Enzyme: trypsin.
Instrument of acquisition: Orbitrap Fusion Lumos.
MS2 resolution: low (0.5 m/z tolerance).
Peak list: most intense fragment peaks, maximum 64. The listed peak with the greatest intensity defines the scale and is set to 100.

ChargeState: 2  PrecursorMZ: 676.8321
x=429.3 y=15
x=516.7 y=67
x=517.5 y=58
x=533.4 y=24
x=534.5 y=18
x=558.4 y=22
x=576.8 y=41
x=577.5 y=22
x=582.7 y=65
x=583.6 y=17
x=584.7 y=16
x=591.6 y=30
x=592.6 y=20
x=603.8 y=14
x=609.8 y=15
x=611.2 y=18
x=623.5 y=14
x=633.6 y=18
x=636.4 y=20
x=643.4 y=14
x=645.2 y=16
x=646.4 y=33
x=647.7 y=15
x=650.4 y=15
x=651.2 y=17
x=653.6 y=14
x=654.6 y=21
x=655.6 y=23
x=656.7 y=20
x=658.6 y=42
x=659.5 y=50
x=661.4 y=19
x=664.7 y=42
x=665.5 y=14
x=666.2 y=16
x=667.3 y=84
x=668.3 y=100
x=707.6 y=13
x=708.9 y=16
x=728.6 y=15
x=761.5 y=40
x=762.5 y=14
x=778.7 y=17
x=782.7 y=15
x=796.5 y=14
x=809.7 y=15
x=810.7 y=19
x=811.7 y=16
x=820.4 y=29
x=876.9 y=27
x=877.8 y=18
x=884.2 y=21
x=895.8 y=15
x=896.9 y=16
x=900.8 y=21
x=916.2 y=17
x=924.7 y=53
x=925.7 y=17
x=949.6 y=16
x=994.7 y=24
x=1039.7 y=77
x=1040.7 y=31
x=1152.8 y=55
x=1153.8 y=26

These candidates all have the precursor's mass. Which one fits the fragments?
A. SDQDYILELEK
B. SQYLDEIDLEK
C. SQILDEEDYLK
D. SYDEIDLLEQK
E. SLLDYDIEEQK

E (SLLDYDIEEQK). The counts of b and y ions that match are 1 for A, 1 for B, 3 for C, 4 for D and 13 for E.

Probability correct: 0.99
Peak labels:
ion	m/z
y4+	533.4
y5+	646.4
y6+	761.5
y7+	924.7
y8+	1039.7
y9+	1152.8
y9++	576.8
y10++	633.6
b4+	429.3
b6+	707.6
b7+	820.4
b8+	949.6
precursor-H2O++	668.3
y6+ 13C	762.5
y7+ 13C	925.7
y8+ 13C	1040.7
y9+ 13C	1153.8